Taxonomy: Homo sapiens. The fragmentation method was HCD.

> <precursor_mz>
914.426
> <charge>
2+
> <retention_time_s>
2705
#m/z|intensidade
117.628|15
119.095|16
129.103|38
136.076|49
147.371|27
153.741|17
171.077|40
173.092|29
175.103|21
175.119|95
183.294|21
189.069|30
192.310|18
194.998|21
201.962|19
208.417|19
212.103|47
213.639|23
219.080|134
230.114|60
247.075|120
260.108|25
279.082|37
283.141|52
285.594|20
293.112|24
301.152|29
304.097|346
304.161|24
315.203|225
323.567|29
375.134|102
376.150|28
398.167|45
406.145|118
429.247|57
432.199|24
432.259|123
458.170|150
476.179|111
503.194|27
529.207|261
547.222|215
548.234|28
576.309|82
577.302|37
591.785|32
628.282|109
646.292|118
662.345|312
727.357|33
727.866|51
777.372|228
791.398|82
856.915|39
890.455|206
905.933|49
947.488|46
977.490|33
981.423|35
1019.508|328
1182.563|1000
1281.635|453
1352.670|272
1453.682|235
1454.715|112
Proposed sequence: DMGATAVYELDTEKER - 99%
Chemical formula: C76H122N20O30S | Calculated monoisotopic mass: 1826.8356 Da | Explained intensity: 76% | Taxon: Homo sapiens | Observed mass: 1826.837 Da
Fragment assignments:
- 136.076: imm. Y
- 173.092: int. AT
- 175.119: y1
- 189.069: int. MG
- 212.103: int. GAT-H2O
- 219.080: a2
- 230.114: int. GAT
- 247.075: b2
- 260.108: int. MGA
- 293.112: int. YE
- 301.152: int. GATA
- 304.097: b3
- 304.161: y2
- 375.134: b4
- 432.259: y3
- 458.170: b5-H2O
- 476.179: b5
- 529.207: b6-H2O
- 547.222: b6
- 591.785: y9(2+)
- 628.282: b7-H2O
- 646.292: b7
- 662.345: y5
- 727.357: y12(2+)
- 777.372: y6
- 791.398: y14(2+)
- 856.915: y15(2+)
- 890.455: y7
- 1019.508: y8
- 1182.563: y9
- 1281.635: y10
- 1352.670: y11